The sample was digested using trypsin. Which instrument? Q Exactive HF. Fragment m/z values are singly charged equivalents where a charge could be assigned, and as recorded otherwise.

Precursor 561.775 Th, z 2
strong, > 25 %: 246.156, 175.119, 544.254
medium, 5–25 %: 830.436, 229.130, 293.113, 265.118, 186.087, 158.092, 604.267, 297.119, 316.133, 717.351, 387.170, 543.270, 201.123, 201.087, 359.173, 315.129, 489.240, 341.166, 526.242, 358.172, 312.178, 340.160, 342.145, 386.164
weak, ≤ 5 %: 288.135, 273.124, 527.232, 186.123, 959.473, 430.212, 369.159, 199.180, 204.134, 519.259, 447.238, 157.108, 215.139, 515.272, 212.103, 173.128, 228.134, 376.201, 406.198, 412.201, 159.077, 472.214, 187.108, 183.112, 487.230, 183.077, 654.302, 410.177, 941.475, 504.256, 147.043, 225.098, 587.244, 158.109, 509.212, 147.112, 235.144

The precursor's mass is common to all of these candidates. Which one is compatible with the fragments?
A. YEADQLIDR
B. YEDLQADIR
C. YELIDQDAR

Candidate C.

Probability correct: 99%
Matched peaks: 157.108 y1-H2O+, 158.092 y1-NH3+, 175.119 y1+, 229.130 y2-NH3+, 246.156 y2+, 265.118 a2+, 293.113 b2+, 315.129 int. QDA, 406.198 b3+, 472.214 y4-NH3+, 489.240 y4+, 587.244 y5-NH3+, 604.267 y5+, 717.351 y6+, 830.436 y7+, 941.475 y8-H2O+, 959.473 y8+